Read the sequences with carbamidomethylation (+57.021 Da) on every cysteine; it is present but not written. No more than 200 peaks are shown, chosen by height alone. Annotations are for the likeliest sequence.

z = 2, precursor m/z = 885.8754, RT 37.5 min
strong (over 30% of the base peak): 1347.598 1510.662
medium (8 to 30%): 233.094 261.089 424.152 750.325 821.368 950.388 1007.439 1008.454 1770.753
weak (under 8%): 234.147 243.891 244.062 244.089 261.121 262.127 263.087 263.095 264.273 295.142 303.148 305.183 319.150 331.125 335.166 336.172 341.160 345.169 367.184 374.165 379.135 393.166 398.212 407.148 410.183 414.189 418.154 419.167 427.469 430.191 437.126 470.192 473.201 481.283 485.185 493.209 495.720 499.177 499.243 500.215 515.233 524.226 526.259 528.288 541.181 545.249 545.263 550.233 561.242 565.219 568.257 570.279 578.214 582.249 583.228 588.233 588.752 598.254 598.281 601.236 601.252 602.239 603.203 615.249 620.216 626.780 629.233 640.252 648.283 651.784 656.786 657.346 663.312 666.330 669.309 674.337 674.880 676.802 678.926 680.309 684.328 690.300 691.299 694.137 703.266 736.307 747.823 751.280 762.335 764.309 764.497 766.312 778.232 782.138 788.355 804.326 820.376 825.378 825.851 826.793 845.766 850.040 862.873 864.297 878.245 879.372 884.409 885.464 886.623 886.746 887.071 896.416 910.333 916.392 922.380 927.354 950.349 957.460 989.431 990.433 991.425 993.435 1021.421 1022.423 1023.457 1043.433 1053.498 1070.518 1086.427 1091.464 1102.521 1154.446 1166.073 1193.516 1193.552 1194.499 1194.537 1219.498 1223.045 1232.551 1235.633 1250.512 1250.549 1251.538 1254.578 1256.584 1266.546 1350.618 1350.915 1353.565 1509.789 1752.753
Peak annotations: {"234.147": "y2+", "305.183": "y3+", "750.325": "y7+", "821.368": "y8+", "1007.439": "y9+", "1193.516": "y10+", "1250.549": "y11+", "1347.598": "y12+", "1510.662": "y13+", "261.089": "b2+", "424.152": "b3+", "764.309": "b6+", "950.388": "b7+", "1021.421": "b8+", "804.326": "y8-NH3+", "989.431": "y9-H2O+", "495.720": "y9-NH3++", "588.752": "y10-NH3++", "1232.551": "y11-H2O+", "233.094": "a2+", "993.435": "a8+", "1770.753": "parent+", "331.125": "int SNE", "341.160": "int PGW", "430.191": "int GWW", "598.281": "int PGWWA", "990.433": "y9-H2O+ isotope", "1022.423": "b8+ isotope"}
Peptide call: MEYPGWWASNEDASK, probability 99%
Explained intensity: 59%
Bond coverage: 9 of 14
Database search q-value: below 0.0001
Protein: Alpha2 macroglobulin domain-containing extracellular protein (CCNA_03686, A0A0H3CDR9)
Protein positions: 1328-1342
Measured neutral mass: 1769.736 Da
Order taken from the database: M1-E2, S9-D12, S14-K15

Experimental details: The sample comes from Caulobacter vibrioides NA1000. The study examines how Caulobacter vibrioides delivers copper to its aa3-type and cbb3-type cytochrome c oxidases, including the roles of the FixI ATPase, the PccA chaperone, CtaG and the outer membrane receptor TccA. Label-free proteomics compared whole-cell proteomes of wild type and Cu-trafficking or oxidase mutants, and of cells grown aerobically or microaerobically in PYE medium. The proteins underwent trypsin digestion. Instrument: timsTOF Pro.